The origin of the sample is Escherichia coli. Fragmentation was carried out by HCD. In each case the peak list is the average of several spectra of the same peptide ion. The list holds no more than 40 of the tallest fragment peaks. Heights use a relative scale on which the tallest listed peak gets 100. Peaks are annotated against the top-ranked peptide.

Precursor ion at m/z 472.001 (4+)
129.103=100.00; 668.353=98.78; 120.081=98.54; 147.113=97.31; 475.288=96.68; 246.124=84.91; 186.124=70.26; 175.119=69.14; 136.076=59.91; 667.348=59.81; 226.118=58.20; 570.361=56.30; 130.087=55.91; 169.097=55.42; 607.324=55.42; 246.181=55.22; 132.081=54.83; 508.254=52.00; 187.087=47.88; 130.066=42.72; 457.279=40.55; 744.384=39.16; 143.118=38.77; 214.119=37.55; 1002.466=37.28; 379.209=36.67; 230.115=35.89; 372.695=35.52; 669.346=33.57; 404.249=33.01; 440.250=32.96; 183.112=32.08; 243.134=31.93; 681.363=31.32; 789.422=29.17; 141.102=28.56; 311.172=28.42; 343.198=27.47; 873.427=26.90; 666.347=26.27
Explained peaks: 120.081 = immonium F, 175.119 = y1+, 343.198 = internal-TQL, 372.695 = y6++, 379.209 = y3+, 440.250 = b4-NH3+, 457.279 = b4+, 508.254 = y4+, 570.361 = b5+, 607.324 = y5+, 744.384 = y6+, 873.427 = y7+, 1002.466 = y8+
Match: KVTQLVN(+0.98)VEEHVEGFR
Assignment confidence: 0.99
PTMs: deamidation on N7
Share of listed intensity explained: 30%
Bonds covered: 9 of 15
Protein: Transcriptional regulator MntR (mntR, P0A9F1)
Residues: 12-27
Protein's organism: Escherichia coli